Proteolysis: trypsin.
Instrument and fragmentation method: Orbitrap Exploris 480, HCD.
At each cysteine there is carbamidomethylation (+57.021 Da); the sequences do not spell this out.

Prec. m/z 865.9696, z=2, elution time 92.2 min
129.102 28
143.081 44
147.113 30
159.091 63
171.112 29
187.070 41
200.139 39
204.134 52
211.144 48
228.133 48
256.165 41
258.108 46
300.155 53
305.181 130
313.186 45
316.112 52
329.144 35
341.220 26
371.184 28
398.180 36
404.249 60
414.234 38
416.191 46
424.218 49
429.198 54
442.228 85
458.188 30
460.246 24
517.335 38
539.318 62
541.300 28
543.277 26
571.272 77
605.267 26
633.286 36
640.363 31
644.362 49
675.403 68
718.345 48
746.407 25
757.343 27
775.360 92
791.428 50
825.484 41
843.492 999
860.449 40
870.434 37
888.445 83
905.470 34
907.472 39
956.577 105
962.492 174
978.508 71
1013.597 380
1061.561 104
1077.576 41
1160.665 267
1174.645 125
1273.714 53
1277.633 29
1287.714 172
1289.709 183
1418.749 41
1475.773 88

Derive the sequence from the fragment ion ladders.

Precursor m/z 865.9696, charge 2+, neutral mass 1729.925 Da.

y ladder from the C-terminus, baseline water + proton = 19.018:
y1 147.113: +128.095 = K
y2 204.134: +57.021 = G
y3 305.181: +101.047 = T
y4 404.249: +99.068 = V
y5 517.335: +113.086 = L/I
y7 675.403: +158.068 = maybe A + S, or G + T; order not shown
y9 843.492: +168.089 = maybe A + P; order not shown
y10 956.577: +113.085 = L/I
y11 1013.597: +57.020 = G
y12 1160.665: +147.068 = F
y13 1289.709: +129.044 = E
y14 1418.749: +129.040 = E
y15 1475.773: +57.024 = G
End of the y ladder to MH+: 255.16 = maybe R + V; order not shown

With a proton (1.007) as the starting point, the b ladder from the N-terminus reads:
b2 143.081: +142.074 = a gap consistent with A + A
b3 256.165: +113.084 = L/I
b4 313.186: +57.021 = G
b5 442.228: +129.042 = E
b6 571.272: +129.044 = E
b7 718.345: +147.073 = F
b8 775.360: +57.015 = G
b9 888.445: +113.085 = L/I

That gives <142.074>LGEEFGL<168.089><158.068>LVTGK; these steps do not settle the rest. L stands for leucine or isoleucine, which have the same mass.

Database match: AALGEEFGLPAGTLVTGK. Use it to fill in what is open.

142.074 Da is AA, whose residues add up to 142.074.
168.089 Da is PA, whose residues add up to 168.090.
158.068 Da is GT, whose residues add up to 158.069.
The whole peptide comes to 1729.925 Da, against 1729.925 measured.

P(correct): 99%
Fragment assignments:
129.10  y1-H2O
143.08  b2
147.11  y1
171.11  internal LG
187.07  internal GE
204.13  y2
211.14  internal LP
256.17  b3
300.16  internal LGE
305.18  y3
313.19  b4
316.11  internal GEE
404.25  y4
414.23  a5
424.22  b5-H2O
429.20  internal LGEE
442.23  b5
517.34  y5
539.32  internal PAGTLV
543.28  a6
571.27  b6
675.40  y7
718.35  b7
757.34  b8-H2O
775.36  b8
825.48  y9-H2O
843.49  y9
860.45  a9
870.43  b9-H2O
888.45  b9
956.58  y10
1013.60  y11
1160.67  y12
1289.71  y13
1418.75  y14
1475.77  y15
Likely interfering peptide: EAGWPLVAGSSTLDVTK, charge 2, m/z 865.96; its peaks: b3 258.11, y9 907.47, y10 978.51, y11 1077.58, y13 1287.71